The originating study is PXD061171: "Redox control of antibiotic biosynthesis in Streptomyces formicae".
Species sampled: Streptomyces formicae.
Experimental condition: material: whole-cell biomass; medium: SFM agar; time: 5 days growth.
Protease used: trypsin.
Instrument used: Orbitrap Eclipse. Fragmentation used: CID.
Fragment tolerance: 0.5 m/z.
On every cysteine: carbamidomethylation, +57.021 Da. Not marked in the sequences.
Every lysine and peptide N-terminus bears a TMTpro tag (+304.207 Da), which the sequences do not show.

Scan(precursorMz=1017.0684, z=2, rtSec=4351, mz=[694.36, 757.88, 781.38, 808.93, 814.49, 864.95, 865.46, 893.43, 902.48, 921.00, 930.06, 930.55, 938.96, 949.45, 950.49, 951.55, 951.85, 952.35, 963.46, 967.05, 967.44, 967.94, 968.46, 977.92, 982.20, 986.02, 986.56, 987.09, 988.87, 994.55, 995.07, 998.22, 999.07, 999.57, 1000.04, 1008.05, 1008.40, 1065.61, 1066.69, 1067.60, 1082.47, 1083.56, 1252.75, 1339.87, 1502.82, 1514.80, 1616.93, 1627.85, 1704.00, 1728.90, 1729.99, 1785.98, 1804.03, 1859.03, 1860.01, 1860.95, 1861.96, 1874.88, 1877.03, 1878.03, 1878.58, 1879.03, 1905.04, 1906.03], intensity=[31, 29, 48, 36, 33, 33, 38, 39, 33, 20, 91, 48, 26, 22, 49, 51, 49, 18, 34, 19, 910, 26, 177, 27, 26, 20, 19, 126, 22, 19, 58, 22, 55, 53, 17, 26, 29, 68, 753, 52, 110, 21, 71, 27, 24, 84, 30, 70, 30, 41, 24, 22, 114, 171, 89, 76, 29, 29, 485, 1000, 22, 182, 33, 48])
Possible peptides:
* TIKDWSYNLER [99%]
Formula: C80[13C]14H147N19[15N]4O26
Precursor mass error: -0.8 ppm
Matched intensity: 46%
Bonds covered: 10 of 10
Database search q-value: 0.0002
Neutral mass: 2032.122 Da
Residues the ladder does not order: none
Labelled peaks: y5 (694.36); y6 (781.38); y7 (967.44); y8 (1082.47); y9 (1514.80); y9^2 (757.88); y10 (1627.85); y10^2 (814.49); b3 (951.55); b4 (1066.69); b5 (1252.75); b6 (1339.87); b7 (1502.82); b8 (1616.93); b9 (1729.99); b10 (1859.03); b10^2 (930.06); y7-18 (949.45); y7-17 (950.49); prec-18^2 (1008.05); b4 isotope (1067.60); y8 isotope (1083.56); b10 isotope (1860.01)